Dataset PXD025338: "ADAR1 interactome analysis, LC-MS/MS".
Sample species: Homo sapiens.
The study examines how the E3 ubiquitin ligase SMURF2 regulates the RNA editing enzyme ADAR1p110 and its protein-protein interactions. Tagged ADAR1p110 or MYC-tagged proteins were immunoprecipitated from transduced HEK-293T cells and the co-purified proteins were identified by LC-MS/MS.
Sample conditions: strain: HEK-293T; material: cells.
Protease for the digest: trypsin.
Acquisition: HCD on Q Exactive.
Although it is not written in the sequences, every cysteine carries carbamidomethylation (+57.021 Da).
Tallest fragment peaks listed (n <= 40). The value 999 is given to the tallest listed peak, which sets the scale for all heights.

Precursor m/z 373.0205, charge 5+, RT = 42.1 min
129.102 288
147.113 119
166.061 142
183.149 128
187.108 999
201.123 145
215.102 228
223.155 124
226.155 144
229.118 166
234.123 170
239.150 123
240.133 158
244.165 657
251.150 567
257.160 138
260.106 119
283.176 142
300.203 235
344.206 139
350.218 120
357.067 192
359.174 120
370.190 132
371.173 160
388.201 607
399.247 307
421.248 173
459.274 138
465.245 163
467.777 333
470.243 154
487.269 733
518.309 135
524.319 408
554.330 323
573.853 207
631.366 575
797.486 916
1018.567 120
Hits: {"KQMVIDVLHPGKATVPK": 0.99}
Mods: none | Mass error: +0.3 ppm | Bonds covered: 10 of 16 | Neutral mass: 1860.066 Da | Residues the ladder does not order: K1-Q2, P10-V15
What each peak is:
- 129.102: y(1)-H2O
- 147.113: y(1)
- 187.108: int(DV-CO)
- 201.123: int(TV)
- 215.102: int(DV)
- 223.155: int(LH-CO)
- 226.155: y(2)-H2O
- 229.118: int(ID)
- 239.150: b(2)-H2O
- 240.133: b(2)-NH3
- 244.165: y(2)
- 251.150: int(LH)
- 257.160: b(2)
- 260.106: int(QM)
- 283.176: int(PGK)
- 350.218: int(VLH)
- 359.174: int(QMV)
- 370.190: b(3)-H2O
- 371.173: b(3)-NH3
- 388.201: b(3)
- 399.247: y(8)++
- 421.248: y(12)+++
- 459.274: a(4)
- 465.245: int(DVLH)
- 467.777: y(9)++
- 470.243: b(4)-NH3
- 487.269: b(4)
- 524.319: y(10)++
- 554.330: int(PGKATV)
- 573.853: y(11)++
- 631.366: y(12)++
- 797.486: y(8)